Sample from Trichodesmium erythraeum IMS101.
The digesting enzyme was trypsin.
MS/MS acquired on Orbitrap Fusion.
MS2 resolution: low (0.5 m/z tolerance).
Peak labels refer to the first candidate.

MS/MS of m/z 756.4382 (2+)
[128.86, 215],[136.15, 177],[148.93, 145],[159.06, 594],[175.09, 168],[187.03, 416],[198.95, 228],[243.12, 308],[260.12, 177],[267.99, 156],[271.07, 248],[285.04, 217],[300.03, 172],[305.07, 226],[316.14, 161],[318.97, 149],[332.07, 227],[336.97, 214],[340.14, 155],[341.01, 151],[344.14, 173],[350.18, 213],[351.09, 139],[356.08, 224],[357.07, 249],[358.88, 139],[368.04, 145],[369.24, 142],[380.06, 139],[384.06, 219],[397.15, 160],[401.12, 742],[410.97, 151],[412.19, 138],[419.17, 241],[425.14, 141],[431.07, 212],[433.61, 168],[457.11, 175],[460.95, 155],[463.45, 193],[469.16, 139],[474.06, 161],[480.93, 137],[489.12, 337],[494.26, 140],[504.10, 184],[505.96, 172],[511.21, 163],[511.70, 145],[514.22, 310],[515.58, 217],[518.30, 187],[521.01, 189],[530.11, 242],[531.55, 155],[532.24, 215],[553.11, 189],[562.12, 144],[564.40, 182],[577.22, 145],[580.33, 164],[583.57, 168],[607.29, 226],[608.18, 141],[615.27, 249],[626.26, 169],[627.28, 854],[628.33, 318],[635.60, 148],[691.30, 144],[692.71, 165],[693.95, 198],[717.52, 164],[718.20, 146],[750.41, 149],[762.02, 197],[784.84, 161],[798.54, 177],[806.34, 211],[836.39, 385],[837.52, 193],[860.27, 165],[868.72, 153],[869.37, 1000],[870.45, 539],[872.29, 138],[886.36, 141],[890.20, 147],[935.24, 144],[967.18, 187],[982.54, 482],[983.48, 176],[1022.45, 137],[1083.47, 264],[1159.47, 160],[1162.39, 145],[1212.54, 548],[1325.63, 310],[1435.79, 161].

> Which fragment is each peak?
175.09 y1 +R, 401.12 y3 +PE, 514.22 y4 +L, 627.28 y5 +I, 869.37 y7 +LE, 982.54 y8 +L, 1083.47 y9 +T, 1212.54 y10 +E, 1325.63 y11 +L, 187.03 b2 +SV, 300.03 b3 +L, 530.11 b5 +ET, 384.06 y3-NH3, 159.06 a2, 615.27 a6, 628.33 y5 13C, 870.45 y7 13C, 983.48 y8 13C

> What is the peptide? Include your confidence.
SVLETLLEILPER (near certain)